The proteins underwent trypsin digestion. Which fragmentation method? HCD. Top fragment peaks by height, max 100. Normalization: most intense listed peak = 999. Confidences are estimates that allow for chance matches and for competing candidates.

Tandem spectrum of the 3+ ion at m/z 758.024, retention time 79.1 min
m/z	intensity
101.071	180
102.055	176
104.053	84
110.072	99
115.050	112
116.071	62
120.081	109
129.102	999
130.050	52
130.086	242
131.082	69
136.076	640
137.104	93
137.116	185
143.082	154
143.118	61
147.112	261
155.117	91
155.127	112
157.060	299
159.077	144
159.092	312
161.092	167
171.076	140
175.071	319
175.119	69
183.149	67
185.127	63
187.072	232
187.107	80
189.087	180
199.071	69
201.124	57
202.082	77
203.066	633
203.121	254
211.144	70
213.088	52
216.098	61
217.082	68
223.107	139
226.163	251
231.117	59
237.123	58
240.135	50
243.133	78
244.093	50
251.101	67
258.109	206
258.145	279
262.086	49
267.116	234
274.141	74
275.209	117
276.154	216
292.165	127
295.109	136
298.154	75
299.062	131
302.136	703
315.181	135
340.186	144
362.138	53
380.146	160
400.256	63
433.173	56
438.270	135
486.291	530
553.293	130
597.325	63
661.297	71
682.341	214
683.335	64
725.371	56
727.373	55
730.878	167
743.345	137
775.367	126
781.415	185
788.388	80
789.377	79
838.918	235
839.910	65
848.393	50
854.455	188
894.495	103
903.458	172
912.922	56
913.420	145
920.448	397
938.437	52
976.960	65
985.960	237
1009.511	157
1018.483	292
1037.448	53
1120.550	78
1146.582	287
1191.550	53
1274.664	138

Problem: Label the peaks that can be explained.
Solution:
| m/z | ion |
|---|---|
| 147.112 | y1 |
| 276.154 | y2 |
| 486.291 | y4 |
| 775.367 | y6 |
| 903.458 | y7 |
| 1018.483 | y8 |
| 1146.582 | y9 |
| 1274.664 | y10 |
| 730.878 | y11^2 |
| 788.388 | y12^2 |
| 838.918 | y13^2 |
| 920.448 | y14^2 |
| 985.960 | y15^2 |
| 203.066 | b2 |
| 302.136 | b3 |
| 433.173 | b4 |
| 129.102 | y1-H2O |
| 130.086 | y1-NH3 |
| 258.145 | y2-H2O |
| 597.325 | y5-H2O |
| 976.960 | y15-H2O^2 |
| 175.071 | a2 |
| 274.141 | a3 |
| 183.149 | int(PL-CO) |
| 189.087 | int(TD-CO) |
| 199.071 | int(TD-H2O) |
| 203.121 | int(VM-CO) |
| 211.144 | int(PL) |
| 217.082 | int(TD) |
| 231.117 | int(VM) |
| 243.133 | int(LE) |
| 267.116 | int(MY-CO) |
| 295.109 | int(MY) |
| 315.181 | int(WK) |
| 340.186 | int(EPL) |
| 380.146 | int(YTD) |
| 102.055 | imm(E) |
| 104.053 | imm(M) |
| 136.076 | imm(Y) |
| 159.092 | imm(W) |

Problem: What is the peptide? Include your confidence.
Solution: SDVMYTDWKKDKC[+57.0215]EPLEK
Probability correct: 99%

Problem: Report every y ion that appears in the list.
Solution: y1, y2, y4, y6, y7, y8, y9, y10, y11, y12, y13, y14 and y15.